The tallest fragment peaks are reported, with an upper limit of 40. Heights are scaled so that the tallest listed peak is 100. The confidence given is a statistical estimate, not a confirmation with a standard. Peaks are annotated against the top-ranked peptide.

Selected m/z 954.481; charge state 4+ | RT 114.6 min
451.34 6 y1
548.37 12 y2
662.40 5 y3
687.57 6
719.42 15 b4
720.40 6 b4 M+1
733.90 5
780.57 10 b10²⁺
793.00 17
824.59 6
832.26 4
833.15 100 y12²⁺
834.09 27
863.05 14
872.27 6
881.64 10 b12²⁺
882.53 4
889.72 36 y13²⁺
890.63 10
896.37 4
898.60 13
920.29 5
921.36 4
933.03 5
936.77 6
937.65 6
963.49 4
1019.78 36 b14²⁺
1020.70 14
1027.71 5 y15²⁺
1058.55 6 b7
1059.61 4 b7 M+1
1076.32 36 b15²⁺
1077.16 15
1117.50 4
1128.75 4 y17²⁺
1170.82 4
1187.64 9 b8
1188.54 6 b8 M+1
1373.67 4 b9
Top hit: (+304.21)-EGDIPEIEWWDSYIIPNGFDLTEENPK(+304.21)
Reliability: fairly high
Calculated monoisotopic mass: 3813.8911 Da; Bonds covered: 11 of 26; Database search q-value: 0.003; Taxon: Homo sapiens; Observed mass: 3813.895 Da; Residues whose order the peaks leave open: E1-I4, P5-I7, D11-S12, Y13-I14, P16-E24

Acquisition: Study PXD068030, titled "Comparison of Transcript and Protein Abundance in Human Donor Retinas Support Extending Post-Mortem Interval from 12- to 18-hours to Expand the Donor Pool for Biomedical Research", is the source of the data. Organism(s): Homo sapiens. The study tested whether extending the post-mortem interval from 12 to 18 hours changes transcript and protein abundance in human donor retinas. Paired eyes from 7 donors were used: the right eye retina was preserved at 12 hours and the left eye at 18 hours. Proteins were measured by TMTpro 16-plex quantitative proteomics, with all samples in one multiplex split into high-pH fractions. Proteolysis: trypsin. Setup: Orbitrap Eclipse, CID. Fragment masses are of low resolution, good to about 0.5 m/z.